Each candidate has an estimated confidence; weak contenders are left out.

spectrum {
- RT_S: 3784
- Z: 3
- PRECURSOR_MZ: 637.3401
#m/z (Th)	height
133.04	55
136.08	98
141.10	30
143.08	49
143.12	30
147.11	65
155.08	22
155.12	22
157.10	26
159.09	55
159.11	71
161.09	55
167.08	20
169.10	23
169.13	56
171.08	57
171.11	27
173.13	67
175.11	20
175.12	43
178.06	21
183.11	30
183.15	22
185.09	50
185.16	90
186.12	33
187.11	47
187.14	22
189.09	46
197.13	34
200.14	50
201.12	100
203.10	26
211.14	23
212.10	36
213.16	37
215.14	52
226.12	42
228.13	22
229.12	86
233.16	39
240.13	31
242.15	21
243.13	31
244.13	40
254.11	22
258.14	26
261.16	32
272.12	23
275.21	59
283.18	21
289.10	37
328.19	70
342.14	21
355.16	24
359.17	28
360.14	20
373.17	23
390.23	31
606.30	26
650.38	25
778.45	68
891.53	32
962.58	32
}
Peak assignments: {"Imm-C(cam)": 133.04, "y(1)": 147.11, "a(2)": 161.09, "b(2)-H2O": 171.08, "y(3)-NH3(2+)": 187.11, "b(2)": 189.09, "int TVG-H2O": 240.13, "int ALG": 242.15, "int TVG": 258.14, "b(3)-H2O": 272.12, "y(2)": 275.21, "int C(cam)QA": 360.14, "b(4)-H2O": 373.17, "y(3)": 390.23, "y(5)": 650.38, "y(7)": 778.45, "y(8)": 891.53}
Match: STTTVGLC(cam)QALGAFLDKK 90%
Modified residues: carbamidomethylation on C8 | Error: +0.3 ppm | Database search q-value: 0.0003 | Measured neutral mass: 1908.998 Da | Order not shown by the fragments: S1-T2, T3-A10, G12-A13, F14-L15

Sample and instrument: Proteolysis was carried out with trypsin. Fragmentation mode: HCD.